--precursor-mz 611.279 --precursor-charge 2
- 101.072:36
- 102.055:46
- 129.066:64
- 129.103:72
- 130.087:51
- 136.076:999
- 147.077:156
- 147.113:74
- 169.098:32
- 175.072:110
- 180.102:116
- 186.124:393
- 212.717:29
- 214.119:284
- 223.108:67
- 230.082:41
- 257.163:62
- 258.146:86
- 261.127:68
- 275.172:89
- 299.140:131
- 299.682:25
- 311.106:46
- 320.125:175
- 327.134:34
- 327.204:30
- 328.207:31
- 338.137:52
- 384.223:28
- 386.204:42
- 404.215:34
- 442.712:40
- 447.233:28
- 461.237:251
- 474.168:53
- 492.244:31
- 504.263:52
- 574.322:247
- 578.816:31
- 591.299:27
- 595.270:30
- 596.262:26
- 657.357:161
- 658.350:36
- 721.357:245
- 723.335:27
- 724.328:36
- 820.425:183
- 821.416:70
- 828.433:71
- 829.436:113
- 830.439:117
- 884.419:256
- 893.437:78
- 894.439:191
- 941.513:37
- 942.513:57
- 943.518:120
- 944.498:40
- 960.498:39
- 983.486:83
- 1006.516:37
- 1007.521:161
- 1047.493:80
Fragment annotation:
imm. Q: 101.07
imm. E: 102.06
y1-18: 129.10
y1-17: 130.09
imm. Y: 136.08
a2: 147.08
y1: 147.11
b2: 175.07
y2-18: 257.16
y2-17: 258.15
int. M(+15.99)I: 261.13
y2: 275.17
int. YY-28: 299.14
int. YM(+15.99): 311.11
b3-18: 320.13
int. YY: 327.13
b3: 338.14
y3-18: 386.20
y3: 404.22
y7^2: 442.71
y4: 461.24
int. YYM(+15.99): 474.17
y5: 574.32
y6-64: 657.36
y6: 721.36
y7-64: 820.43
y7: 884.42
y8-64: 983.49
y8: 1047.49
First choice: SSYYM(+15.99)IGEQK (99%)
Formula: C53H80N12O19S; Monoisotopic mass: 1220.5383 Da; Intensity explained: 60%; From protein: Nicotinamide N-methyltransferase (NNMT, P40261); Residues: 201-210; Observed mass: 1220.543 Da

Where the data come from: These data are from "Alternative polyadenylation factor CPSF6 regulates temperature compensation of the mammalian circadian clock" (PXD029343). The sample under study is from Homo sapiens. Experimental condition: strain: U-2 OS; material: cells. The peptides come from proteins digested with trypsin. Instrument and fragmentation method: Q Exactive HF, HCD.